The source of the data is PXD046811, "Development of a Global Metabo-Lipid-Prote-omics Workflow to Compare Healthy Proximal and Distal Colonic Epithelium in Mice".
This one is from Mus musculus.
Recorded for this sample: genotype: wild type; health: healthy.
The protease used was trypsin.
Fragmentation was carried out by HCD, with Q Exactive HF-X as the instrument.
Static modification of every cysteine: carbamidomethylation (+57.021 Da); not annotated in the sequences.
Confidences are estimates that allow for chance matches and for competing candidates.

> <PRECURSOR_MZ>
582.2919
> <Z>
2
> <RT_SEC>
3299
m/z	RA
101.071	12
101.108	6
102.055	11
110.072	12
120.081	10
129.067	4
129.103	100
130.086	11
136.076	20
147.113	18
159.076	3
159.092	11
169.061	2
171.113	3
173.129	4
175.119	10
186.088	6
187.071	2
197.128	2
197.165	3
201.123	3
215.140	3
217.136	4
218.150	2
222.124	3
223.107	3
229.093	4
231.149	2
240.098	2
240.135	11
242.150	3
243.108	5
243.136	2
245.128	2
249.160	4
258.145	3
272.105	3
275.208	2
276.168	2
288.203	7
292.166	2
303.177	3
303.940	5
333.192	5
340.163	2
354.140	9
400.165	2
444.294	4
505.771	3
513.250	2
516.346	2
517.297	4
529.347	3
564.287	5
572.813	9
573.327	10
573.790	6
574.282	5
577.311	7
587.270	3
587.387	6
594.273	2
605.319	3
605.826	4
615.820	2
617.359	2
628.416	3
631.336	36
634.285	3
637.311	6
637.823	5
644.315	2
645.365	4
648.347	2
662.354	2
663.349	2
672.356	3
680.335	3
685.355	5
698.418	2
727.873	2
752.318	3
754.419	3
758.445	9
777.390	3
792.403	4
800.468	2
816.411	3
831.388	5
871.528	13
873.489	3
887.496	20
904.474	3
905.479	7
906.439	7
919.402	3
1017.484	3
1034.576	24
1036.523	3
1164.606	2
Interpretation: KEEEAPFWK
Certainty: 99%
Other candidates: none
Elemental formula: C55H78N12O16
Theoretical neutral mass: 1162.5659 Da
Mass error: +2.9 ppm
Intensity explained: 40%
Bonds covered: 6 of 8
Taxon: Mus musculus
Observed mass: 1162.569 Da
Residues the ladder does not order: K1-E2, P6-F7
Peak annotations: 147.113 [y_1], 333.192 [y_2], 577.311 [y_4], 648.347 [y_5], 777.390 [y_6], 906.439 [y_7], 258.145 [b_2], 587.270 [b_5], 831.388 [b_7], 1017.484 [b_8], 129.103 [y_1-H2O], 130.086 [y_1-NH3], 631.336 [y_5-NH3], 240.135 [b_2-H2O], 101.108 [a_1], 102.055 [immonium E], 120.081 [immonium F], 159.092 [immonium W]
Further peaks fit a co-eluting peptide: KFSGDVVLAAR (2+), giving 175.119 [y_1], 529.347 [y_5], 628.416 [y_6], 800.468 [y_8], 887.496 [y_9]